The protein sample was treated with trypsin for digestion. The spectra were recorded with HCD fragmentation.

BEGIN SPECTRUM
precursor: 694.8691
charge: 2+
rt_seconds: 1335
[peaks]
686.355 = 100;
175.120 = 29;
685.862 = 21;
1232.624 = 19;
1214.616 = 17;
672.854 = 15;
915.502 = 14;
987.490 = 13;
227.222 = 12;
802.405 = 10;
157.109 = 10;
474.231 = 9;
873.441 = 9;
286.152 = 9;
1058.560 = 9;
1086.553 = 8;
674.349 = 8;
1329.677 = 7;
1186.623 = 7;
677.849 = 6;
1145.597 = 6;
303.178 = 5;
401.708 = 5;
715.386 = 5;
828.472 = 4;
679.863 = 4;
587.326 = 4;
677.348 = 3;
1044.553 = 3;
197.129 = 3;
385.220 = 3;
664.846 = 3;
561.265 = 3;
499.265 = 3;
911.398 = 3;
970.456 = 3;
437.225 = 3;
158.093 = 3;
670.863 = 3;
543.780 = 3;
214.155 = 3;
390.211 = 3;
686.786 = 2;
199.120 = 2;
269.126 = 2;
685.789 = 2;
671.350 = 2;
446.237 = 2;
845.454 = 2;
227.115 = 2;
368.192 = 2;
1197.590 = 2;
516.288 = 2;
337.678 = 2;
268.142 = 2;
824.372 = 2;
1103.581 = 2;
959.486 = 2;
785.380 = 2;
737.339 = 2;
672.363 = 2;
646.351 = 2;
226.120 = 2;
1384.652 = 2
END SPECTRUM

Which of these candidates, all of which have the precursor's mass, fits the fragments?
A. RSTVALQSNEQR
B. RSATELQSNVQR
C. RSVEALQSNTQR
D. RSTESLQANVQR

The answer is D, RSTESLQANVQR.

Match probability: 99%
Assigned peaks: 157.109 y1-H2O | 158.093 y1-NH3 | 175.120 y1 | 227.115 b2-NH3 | 286.152 y2-NH3 | 303.178 y2 | 337.678 b6++ | 385.220 y3-NH3 | 401.708 b7++ | 437.225 b8++ | 446.237 a4 | 474.231 b4 | 499.265 y4-NH3 | 516.288 y4 | 543.780 b10++ | 561.265 b5 | 587.326 y5 | 646.351 a6 | 674.349 b6 | 685.862 precursor-H2O++ | 686.355 precursor-NH3++ | 715.386 y6 | 785.380 b7-NH3 | 802.405 b7 | 828.472 y7 | 845.454 a8 | 873.441 b8 | 915.502 y8 | 959.486 a9 | 970.456 b9-NH3 | 987.490 b9 | 1044.553 y9 | 1058.560 a10 | 1086.553 b10 | 1145.597 y10 | 1186.623 a11 | 1197.590 b11-NH3 | 1214.616 b11 | 1232.624 y11